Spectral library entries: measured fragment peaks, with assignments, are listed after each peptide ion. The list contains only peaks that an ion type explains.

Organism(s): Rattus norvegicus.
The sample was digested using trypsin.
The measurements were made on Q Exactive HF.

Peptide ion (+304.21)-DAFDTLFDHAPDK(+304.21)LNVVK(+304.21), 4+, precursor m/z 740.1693
110.071	54	immonium H
120.081	19	immonium F
181.108	3	int(HA-CO)
209.103	5	int(HA)
225.098	5	int(DH-CO)
253.093	3	int(DH)
305.214	6	whole tag
324.130	2	int(DHA)
400.162	3	int(FDH)
420.241	7	b1
451.320	23	y1
491.279	7	b2
550.389	18	y2
638.347	9	b3
645.390	4	int(PDK(+304.21))
649.457	7	y3
753.374	36	b4
758.473	4	int(PDK(+304.21)L)
763.500	12	y4
836.410	15	b5-H2O
854.422	33	b5
872.517	6	int(PDK(+304.21)LN)
876.583	5	y5
939.513	3	a6
949.496	8	b6-H2O
967.506	23	b6
971.585	6	int(PDK(+304.21)LNV)
1114.575	12	b7
1211.581	2	b8-H2O
1229.602	63	b8
1308.886	12	y6
1338.665	20	a9
1366.661	35	b9
1409.703	5	a10
1419.682	2	b10-H2O
1423.916	4	y7
1437.698	20	b10
1503.943	3	y8-NH3
1520.966	100	y8
1592.003	28	y9
1649.775	4	b12
1729.062	16	y10
1844.091	10	y11
1991.159	9	y12
2082.080	4	b13
2104.240	2	y13
2195.156	3	b14
2205.289	4	y14
2309.205	8	b15
2408.275	6	b16
2507.342	3	b17
2957.667	32	p
Conf.: 99%

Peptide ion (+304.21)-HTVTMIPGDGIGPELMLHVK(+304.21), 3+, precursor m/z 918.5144
110.071	10	immonium H
155.081	3	int(PG)
227.102	4	int(PE)
237.134	2	int(HV)
251.150	2	int(LH)
270.108	5	int(PGD)
284.124	6	int(GPE)
305.214	5	whole tag
327.130	12	int(PGDG)
340.186	5	int(PEL)
382.191	2	int(MLH)
397.208	3	int(IGPE)
414.278	5	a1
440.214	5	int(PGDGI)
442.273	16	b1
451.320	39	y1
471.227	2	int(PELM)
497.235	3	int(PGDGIG)
525.308	4	b2-H2O
543.320	12	b2
550.388	38	y2
614.394	5	a3
624.378	6	b3-H2O
642.389	19	b3
687.447	63	y3
721.370	2	int(PELMLH)
725.426	31	b4-H2O
743.437	38	b4
800.531	29	y4
846.482	3	a5
856.466	23	b5-H2O
874.477	61	b5
931.571	21	y5
959.566	13	a6
969.551	6	b6-H2O
987.561	100	b6
1044.655	12	y6
1047.566	2	y17-H2O++
1173.700	3	y7
1256.663	11	b9
1270.751	21	y8
1313.684	15	b10
1327.772	40	y9
1398.774	5	a11
1408.755	2	b11-H2O
1426.768	15	b11
1440.858	4	y10
1465.781	2	b12-H2O
1483.787	10	b12
1497.878	19	y11
1669.927	4	y13
1709.884	10	b14
1766.978	52	y14
1822.971	6	b15
1880.062	4	y15
1954.008	3	b16
2176.154	2	a18
2204.154	4	b18
2303.217	2	b19
2753.531	15	p
Conf.: 99%

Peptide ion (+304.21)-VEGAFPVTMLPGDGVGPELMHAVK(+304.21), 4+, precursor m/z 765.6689
110.071	3	immonium H
120.081	11	immonium F
155.082	1	int(PG)
169.133	6	int(PV-CO)
197.128	4	int(PV)
205.100	2	int(TM-CO)
233.095	2	int(TM)
254.150	1	int(VGP)
270.108	3	int(PGD)
280.166	29	int(PVT-H2O)
284.124	1	int(GPE)
298.176	11	int(PVT)
327.130	5	int(PGDG)
340.186	1	int(PEL)
404.283	3	b1
426.199	3	int(PGDGV)
429.216	2	int(PVTM)
451.320	10	y1
483.219	1	int(PGDGVG)
533.325	2	b2
550.388	10	y2
590.347	4	b3
621.425	13	y3
633.390	3	a4
661.384	30	b4
758.484	17	y4
780.458	7	a5
790.441	2	b5-H2O
808.452	100	b5
889.524	8	y5
905.505	7	b6
976.581	1	a7
1002.610	4	y6
1004.573	7	b7
1087.611	15	b8-H2O
1105.622	11	b8
1218.652	2	b9-H2O
1228.704	9	y8
1236.662	3	b9
1285.725	22	y9
1349.747	2	b10
1384.795	3	y10
1441.816	12	y11
1556.843	4	y12
1613.873	11	y13
1692.904	5	y14-H2O
1710.915	71	y14
1824.000	5	y15
Conf.: 99%

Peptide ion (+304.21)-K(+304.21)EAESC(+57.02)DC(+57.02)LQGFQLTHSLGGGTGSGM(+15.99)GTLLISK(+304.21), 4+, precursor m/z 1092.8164
110.071	9	immonium H
305.215	6	whole tag
451.320	31	y1
538.352	100	y2
651.437	73	y3
737.518	5	b1
764.521	53	y4
866.560	9	b2
877.605	24	y5
937.596	5	b3
978.655	6	y6
1035.674	12	y7
1066.640	12	b4
1153.672	5	b5
1179.582	14	b15-H2O++
1428.730	40	b7
1560.764	9	a8
1588.759	29	b8
1673.849	7	a9
1701.843	35	b9
1801.905	8	a10
1829.903	45	b10
1886.923	27	b11
2005.999	12	a12
2033.995	22	b12
2134.057	6	a13
2162.052	32	b13
2275.137	19	b14
2376.181	16	b15
2485.246	8	a16
2495.230	10	b16-H2O
2513.240	22	b16
2572.281	11	a17
2582.263	18	b17-H2O
2600.273	33	b17
2695.347	17	b18-H2O
2713.358	21	b18
2770.378	22	b19
2884.421	11	b21
2967.454	9	b22-H2O
2985.469	14	b22
3024.479	7	b23-H2O
3042.494	12	b23
3111.511	10	b24-H2O
3129.517	12	b24
3168.543	9	b25-H2O
3186.543	13	b25
3269.588	6	b26-CH4SO
3333.580	18	b26
3372.587	6	b27-H2O
3390.612	19	b27
3427.645	24	b28-CH4SO
3463.655	11	a28
3473.641	37	b28-H2O
3491.652	27	b28
3576.735	7	a29
3586.721	14	b29-H2O
3604.736	18	b29
3653.827	5	b30-CH4SO
3717.822	9	b30
Conf.: 99%